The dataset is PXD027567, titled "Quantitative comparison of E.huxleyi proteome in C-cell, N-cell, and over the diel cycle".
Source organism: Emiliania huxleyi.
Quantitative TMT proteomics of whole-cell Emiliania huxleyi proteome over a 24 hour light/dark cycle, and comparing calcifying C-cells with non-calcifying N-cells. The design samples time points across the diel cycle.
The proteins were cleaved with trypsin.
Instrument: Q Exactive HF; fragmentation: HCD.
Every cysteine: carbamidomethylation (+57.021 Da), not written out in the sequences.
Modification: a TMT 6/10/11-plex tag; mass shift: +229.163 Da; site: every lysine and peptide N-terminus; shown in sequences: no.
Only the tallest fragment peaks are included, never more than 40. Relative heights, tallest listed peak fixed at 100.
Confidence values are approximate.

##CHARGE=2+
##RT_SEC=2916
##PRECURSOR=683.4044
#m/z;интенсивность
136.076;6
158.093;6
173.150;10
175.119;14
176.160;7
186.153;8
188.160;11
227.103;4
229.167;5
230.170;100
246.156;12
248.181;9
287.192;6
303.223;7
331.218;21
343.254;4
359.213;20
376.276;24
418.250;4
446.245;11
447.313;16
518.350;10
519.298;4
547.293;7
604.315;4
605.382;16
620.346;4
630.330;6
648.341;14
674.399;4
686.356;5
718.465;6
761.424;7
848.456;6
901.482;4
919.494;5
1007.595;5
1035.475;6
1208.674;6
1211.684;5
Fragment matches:
* 230.170 = tag ion
* 331.218 = a1
* 359.213 = b1
* 376.276 = y1
* 418.250 = a2
* 446.245 = b2
* 447.313 = y2
* 518.350 = y3
* 519.298 = a3
* 547.293 = b3
* 605.382 = y4
* 620.346 = a4
* 630.330 = b4-H2O
* 648.341 = b4
* 674.399 = precursor-H2O 2+
* 718.465 = y5
* 761.424 = b5
* 848.456 = b6
* 901.482 = b7-H2O
* 919.494 = b7
* 1007.595 = y8
Call: ESTTLSAAK (prob. 99%)
Modified residues: only the fixed ones
Elemental formula: C53[13C]8H106N12[15N]2O20
Share of listed intensity explained: 69%
Bond coverage: 8 of 8
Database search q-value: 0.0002
Source protein: SOUL heme-binding protein (EMIHUDRAFT_237069, R1ET63)
Organism: Emiliania huxleyi
Observed mass: 1364.794 Da